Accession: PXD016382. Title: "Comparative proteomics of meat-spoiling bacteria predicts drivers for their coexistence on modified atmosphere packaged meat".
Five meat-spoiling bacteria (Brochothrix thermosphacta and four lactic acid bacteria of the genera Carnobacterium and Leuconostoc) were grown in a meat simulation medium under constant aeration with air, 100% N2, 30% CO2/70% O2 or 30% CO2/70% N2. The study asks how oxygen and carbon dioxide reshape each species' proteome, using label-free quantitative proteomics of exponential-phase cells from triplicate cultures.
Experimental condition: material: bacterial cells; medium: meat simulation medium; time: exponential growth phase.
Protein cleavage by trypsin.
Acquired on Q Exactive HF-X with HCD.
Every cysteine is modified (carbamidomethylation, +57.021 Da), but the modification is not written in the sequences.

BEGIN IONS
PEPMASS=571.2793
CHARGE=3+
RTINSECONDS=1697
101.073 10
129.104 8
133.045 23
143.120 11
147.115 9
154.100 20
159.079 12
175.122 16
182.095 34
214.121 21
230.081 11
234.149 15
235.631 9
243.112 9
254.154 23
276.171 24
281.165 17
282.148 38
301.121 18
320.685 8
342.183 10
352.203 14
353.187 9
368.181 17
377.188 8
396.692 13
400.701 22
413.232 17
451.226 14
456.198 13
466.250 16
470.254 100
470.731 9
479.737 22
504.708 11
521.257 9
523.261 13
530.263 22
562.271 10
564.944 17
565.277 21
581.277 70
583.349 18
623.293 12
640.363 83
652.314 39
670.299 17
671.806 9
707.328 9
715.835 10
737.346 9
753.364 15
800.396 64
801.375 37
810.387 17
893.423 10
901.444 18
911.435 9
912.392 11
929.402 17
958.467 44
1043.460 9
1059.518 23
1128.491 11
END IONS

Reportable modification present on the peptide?
Yes, the peptide is modified: cyclisation to pyroglutamate on the N-terminus.

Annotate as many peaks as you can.
Q immonium = 101.073; C(cam) immonium = 133.045; TG internal = 159.079; y1+ = 175.122; ND internal = 230.081; y4++ = 235.631; a3+ = 254.154; y2+ = 276.171; b3+ = 282.148; AND internal = 301.121; y6++ = 320.685; b4+ = 353.187; y7++ = 400.701; y3+ = 413.232; y8++ = 451.226; y4+ = 470.254; y9-H2O++ = 470.731; y9++ = 479.737; y10-H2O++ = 521.257; y10++ = 530.263; y12++ = 623.293; y6+ = 640.363; y13-NH3++ = 671.806; y14-NH3++ = 707.328; y14++ = 715.835; y7+ = 800.396; y8+ = 901.444; y9+ = 958.467; y10+ = 1059.518

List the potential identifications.
  [-17.0265]-QAVANDATGTCGIGHTR (confidence 90%)
Probable second peptide in the scan: VNQMM[+15.9949]SAMSK (2+, m/z 571.76): y1+ = 147.115; b2+ = 214.121; y2+ = 234.149; b3+ = 342.183; y5+ = 523.261; y6+ = 670.299; y8+ = 929.402